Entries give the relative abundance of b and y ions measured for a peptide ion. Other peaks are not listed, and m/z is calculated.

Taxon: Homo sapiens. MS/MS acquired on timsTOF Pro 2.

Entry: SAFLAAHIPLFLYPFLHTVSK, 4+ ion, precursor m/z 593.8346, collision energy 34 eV
234.14:0.07 y2
419.23:0.98 b4
434.26:0.80 y4
454.75:1.00 b9(2+)
464.77:0.94 y8(2+)
571.32:0.59 y5
584.83:0.63 b11(2+)
676.37:0.61 y11(2+)
684.40:0.46 y6
698.36:0.51 b7
811.45:0.35 b8
831.47:0.54 y7
908.50:0.39 b9
928.53:0.53 y8
1020.56:0.43 b18(2+)
1021.58:0.54 b10
1091.59:0.65 y9
1168.65:0.34 b11
1204.67:0.07 y10
1464.82:0.07 y12

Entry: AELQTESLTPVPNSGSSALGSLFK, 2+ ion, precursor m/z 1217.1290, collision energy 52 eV
407.27:0.25 y3
551.32:1.00 y5
973.48:0.51 b9
1169.60:0.79 b11
1264.65:0.49 y13
1266.66:0.24 b12
1460.77:0.39 y15

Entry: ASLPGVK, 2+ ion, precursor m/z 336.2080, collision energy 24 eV
246.18:0.26 y2
272.16:0.22 b3
303.20:0.22 y3
400.26:1.00 y4
426.23:0.06 b5
513.34:0.26 y5
600.37:0.40 y6

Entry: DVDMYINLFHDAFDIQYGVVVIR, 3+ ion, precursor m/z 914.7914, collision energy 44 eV
288.20:0.44 y2
330.13:0.91 b3
387.27:0.44 y3
461.17:0.39 b4
467.28:0.80 y8(2+)
486.34:0.43 y4
581.33:0.44 y10(2+)
585.41:0.47 y5
624.23:0.40 b5
642.43:0.95 y6
717.82:0.23 b12(2+)
737.32:0.27 b6
805.49:1.00 y7
816.43:0.41 y14(2+)
848.87:0.50 b14(2+)
851.36:0.23 b7
889.96:0.43 y15(2+)
905.41:0.34 b15(2+)
933.55:0.35 y8
946.51:0.63 y16(2+)
964.44:0.30 b8
1003.53:0.35 y17(2+)
1046.64:0.12 y9
1050.97:0.44 b17(2+)
1060.07:0.37 y18(2+)
1141.60:0.56 y19(2+)
1161.66:0.36 y10
1207.12:0.43 y20(2+)
1264.64:0.40 y21(2+)
1308.73:0.36 y11
1434.64:0.31 b12
1696.73:0.23 b14